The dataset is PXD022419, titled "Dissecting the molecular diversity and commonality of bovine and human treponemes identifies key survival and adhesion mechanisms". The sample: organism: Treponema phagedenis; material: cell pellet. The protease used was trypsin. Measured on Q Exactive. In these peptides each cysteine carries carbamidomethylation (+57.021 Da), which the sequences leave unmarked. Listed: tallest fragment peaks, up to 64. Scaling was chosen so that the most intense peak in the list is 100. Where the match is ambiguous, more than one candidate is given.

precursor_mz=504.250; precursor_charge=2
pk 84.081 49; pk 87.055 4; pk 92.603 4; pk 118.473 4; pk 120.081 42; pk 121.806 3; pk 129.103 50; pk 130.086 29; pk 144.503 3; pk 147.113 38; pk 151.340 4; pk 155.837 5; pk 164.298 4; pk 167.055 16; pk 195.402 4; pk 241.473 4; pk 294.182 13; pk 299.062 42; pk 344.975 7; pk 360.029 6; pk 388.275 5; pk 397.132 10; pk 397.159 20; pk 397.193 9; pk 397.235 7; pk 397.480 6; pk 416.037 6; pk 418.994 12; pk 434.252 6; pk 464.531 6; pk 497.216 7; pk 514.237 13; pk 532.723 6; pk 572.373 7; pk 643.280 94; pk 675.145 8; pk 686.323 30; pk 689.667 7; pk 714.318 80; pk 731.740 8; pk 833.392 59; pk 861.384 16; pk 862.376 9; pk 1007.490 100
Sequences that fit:
1) NRNEEAFK - 0.95
Mods: none
Monoisotopic mass: 1006.4832 Da
Bond coverage: 4 of 7
Protein: DUF4340 domain-containing protein (FUT82_00115, A0A0B7GZ54)
Neutral mass: 1006.485 Da
Order not shown by the fragments: N1-E4
Labelled peaks: 84.081 [Imm-K-NH3], 87.055 [a1], 120.081 [Imm-F], 129.103 [y1-H2O], 130.086 [y1-NH3], 147.113 [y1], 294.182 [y2], 497.216 [b4-NH3], 514.237 [b4], 643.280 [b5], 686.323 [a6], 714.318 [b6], 833.392 [a7], 861.384 [b7], 1007.490 [parent]